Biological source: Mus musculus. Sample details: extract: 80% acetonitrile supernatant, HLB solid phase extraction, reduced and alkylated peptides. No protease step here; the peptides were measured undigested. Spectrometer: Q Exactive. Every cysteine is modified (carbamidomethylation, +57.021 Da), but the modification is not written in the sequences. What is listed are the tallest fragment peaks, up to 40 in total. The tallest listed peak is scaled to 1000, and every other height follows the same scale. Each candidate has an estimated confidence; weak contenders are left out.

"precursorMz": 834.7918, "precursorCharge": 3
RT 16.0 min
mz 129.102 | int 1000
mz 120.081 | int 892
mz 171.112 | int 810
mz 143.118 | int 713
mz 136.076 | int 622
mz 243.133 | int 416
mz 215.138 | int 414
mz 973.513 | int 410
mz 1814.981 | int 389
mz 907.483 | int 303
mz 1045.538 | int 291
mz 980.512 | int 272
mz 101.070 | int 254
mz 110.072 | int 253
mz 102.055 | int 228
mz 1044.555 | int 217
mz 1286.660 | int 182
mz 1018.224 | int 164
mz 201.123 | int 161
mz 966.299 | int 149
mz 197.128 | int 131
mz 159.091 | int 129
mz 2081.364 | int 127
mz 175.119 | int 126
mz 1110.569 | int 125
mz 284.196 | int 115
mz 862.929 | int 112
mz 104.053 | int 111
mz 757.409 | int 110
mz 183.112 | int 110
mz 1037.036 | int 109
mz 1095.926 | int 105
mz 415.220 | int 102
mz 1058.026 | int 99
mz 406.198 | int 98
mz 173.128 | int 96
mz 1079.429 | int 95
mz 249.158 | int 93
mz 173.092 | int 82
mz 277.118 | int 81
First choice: AVLEYLTAEILELAGNAARDNKK
Certainty: fairly high
Mods: none
Calculated monoisotopic mass: 2501.3490 Da
Mass error: +1.8 ppm
Bond coverage: 6 of 22
Order not shown by the fragments: A1-V2, E4-L6, T7-L11, E12-L13, G15-K23
Peak assignments:
mz 129.102 | int 1000 | ion y1-H2O
mz 120.081 | int 892 | ion unassigned
mz 171.112 | int 810 | ion b2
mz 143.118 | int 713 | ion a2
mz 136.076 | int 622 | ion imm(Y)
mz 243.133 | int 416 | ion unassigned
mz 215.138 | int 414 | ion unassigned
mz 973.513 | int 410 | ion y9
mz 1814.981 | int 389 | ion unassigned
mz 907.483 | int 303 | ion y17 2+
mz 1045.538 | int 291 | ion unassigned
mz 980.512 | int 272 | ion unassigned
mz 101.070 | int 254 | ion unassigned
mz 110.072 | int 253 | ion unassigned
mz 102.055 | int 228 | ion imm(E)
mz 1044.555 | int 217 | ion y10
mz 1286.660 | int 182 | ion y12
mz 1018.224 | int 164 | ion unassigned
mz 201.123 | int 161 | ion unassigned
mz 966.299 | int 149 | ion unassigned
mz 197.128 | int 131 | ion unassigned
mz 159.091 | int 129 | ion unassigned
mz 2081.364 | int 127 | ion unassigned
mz 175.119 | int 126 | ion unassigned
mz 1110.569 | int 125 | ion unassigned
mz 284.196 | int 115 | ion b3
mz 862.929 | int 112 | ion unassigned
mz 104.053 | int 111 | ion unassigned
mz 757.409 | int 110 | ion unassigned
mz 183.112 | int 110 | ion unassigned
mz 1037.036 | int 109 | ion y19-NH3 2+
mz 1095.926 | int 105 | ion unassigned
mz 415.220 | int 102 | ion LTAE internal
mz 1058.026 | int 99 | ion unassigned
mz 406.198 | int 98 | ion LEY internal
mz 173.128 | int 96 | ion unassigned
mz 1079.429 | int 95 | ion unassigned
mz 249.158 | int 93 | ion unassigned
mz 173.092 | int 82 | ion unassigned
mz 277.118 | int 81 | ion unassigned